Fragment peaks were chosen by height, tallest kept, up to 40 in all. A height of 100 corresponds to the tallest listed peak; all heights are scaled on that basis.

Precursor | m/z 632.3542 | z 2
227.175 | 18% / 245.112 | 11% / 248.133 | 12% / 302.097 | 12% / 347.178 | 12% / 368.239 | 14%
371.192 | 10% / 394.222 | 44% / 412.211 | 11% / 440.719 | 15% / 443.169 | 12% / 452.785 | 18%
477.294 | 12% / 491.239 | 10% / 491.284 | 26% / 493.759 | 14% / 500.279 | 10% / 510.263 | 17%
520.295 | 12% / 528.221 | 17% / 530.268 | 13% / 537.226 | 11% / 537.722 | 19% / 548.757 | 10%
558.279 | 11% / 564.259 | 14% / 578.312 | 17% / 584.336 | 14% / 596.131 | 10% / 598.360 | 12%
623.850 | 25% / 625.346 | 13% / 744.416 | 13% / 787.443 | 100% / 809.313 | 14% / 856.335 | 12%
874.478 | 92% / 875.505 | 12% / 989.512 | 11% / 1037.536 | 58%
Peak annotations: {"y(7)": 787.443, "y(7)²⁺": 394.222, "y(8) +S": 874.478, "y(9) +Y": 1037.536, "b(2) +LL": 227.175, "y(9)-H2O²⁺": 510.263, "precursor-NH3²⁺": 623.850}
Candidate peptides:
1. LLYSPLSPFAR (0.90)
Mods: none
Molecular formula: C61H94N14O15
Protein: Glutathione S-transferase (CCNA_00146, A0A0H3C3W1)
Protein positions: 3-13
Organism: Caulobacter vibrioides
Residues whose order the peaks leave open: P5-R11

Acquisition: Source organism: Caulobacter vibrioides NA1000. Experimental condition: strain: NA1000; medium: PYE. Protease: trypsin. MS used: timsTOF Pro.